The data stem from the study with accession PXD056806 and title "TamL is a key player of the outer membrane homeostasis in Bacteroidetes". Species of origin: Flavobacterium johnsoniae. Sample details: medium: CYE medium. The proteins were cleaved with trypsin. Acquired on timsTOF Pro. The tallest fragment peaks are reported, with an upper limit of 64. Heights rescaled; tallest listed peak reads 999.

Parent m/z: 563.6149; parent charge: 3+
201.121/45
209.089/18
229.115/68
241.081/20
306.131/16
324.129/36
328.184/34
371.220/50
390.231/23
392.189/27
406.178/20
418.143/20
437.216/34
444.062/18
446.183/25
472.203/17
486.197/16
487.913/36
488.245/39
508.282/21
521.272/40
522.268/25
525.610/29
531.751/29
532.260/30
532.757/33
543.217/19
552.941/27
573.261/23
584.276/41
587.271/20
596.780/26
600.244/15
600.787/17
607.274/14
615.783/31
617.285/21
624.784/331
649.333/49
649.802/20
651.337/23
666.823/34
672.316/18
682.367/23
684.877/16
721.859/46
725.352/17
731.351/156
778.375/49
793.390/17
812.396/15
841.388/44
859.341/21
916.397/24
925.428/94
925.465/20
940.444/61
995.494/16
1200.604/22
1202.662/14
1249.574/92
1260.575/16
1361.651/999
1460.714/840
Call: DIVLGEHFEQMKDK
Match confidence: firm
Explained intensity: 68%
Backbone bonds with an ion: 9 of 13
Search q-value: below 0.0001
Protein: Adenosylhomocysteinase (ahcY, A5FJK3)
Protein positions: 286-299
Organism: Flavobacterium johnsoniae
Neutral mass: 1687.823 Da
Marked peaks: [(390.231, "y3"), (521.272, "y4"), (649.333, "y5"), (778.375, "y6"), (925.428, "y7"), (531.751, "y8^2"), (624.784, "y10^2"), (1361.651, "y11"), (1460.714, "y12"), (229.115, "b2"), (328.184, "b3"), (587.271, "y9-H2O^2"), (615.783, "y10-H2O^2"), (672.316, "y11-H2O^2"), (721.859, "y12-H2O^2"), (201.121, "a2"), (324.129, "int GEH"), (543.217, "int EHFE")]